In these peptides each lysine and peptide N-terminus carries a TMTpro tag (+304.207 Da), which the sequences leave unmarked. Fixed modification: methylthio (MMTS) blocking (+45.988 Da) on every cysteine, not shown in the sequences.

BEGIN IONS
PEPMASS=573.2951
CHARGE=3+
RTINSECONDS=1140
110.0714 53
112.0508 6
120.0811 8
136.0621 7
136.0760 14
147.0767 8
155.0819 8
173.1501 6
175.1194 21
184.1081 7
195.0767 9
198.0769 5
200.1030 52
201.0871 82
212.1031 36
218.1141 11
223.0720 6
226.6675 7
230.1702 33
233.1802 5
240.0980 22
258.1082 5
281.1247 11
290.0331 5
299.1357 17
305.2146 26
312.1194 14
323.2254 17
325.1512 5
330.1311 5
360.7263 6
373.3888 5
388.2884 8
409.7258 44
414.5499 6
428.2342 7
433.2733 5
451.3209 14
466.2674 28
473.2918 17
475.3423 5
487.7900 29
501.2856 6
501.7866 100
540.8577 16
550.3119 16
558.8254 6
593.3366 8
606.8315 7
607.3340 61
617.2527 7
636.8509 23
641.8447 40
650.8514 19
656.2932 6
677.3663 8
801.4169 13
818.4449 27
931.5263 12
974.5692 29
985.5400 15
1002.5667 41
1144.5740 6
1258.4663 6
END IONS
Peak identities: 218.1141 (y2); 818.4449 (b4); 409.7258 (b4++); 931.5263 (b5); 466.2674 (b5++); 1002.5667 (b6); 501.7866 (b6++); 550.3119 (b7++); 607.3340 (b8++); 650.8514 (b9++); 200.1030 (y2-H2O); 201.0871 (y2-NH3); 330.1311 (y3-NH3); 801.4169 (b4-NH3); 985.5400 (b6-NH3); 641.8447 (b9-H2O++); 677.3663 (b10-H2O++); 974.5692 (a6); 184.1081 (internal-PN-CO); 212.1031 (internal-PN); 240.0980 (internal-EQ-H2O); 258.1082 (internal-EQ); 281.1247 (internal-PNS-H2O); 299.1357 (internal-PNS); 305.2146 (intact tag)
First choice: RNQDLAPNSAEQA
Reliability: confident, 99%
Alternatives: none
Modifications: only the fixed ones | Molecular formula: C64[13C]7H117N21[15N]2O26 | Theoretical neutral mass: 1716.8716 Da | Precursor mass error: -4.7 ppm | Bonds covered: 7 of 12 | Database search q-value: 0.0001 | Protein match: Interleukin enhancer-binding factor 2 (ILF2, Q12905) | Position in protein: 60-72 | Species: Homo sapiens | Measured neutral mass: 1716.863 Da | Order not shown by the fragments: R1-D4, A10-E11, Q12-A13

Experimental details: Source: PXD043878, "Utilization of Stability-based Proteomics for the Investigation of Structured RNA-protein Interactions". Species sampled: Homo sapiens. Experimental condition: strain: LNCaP; material: nuclear lysate. Peptides were generated by digestion with trypsin. Measured on Orbitrap Exploris 480 (HCD).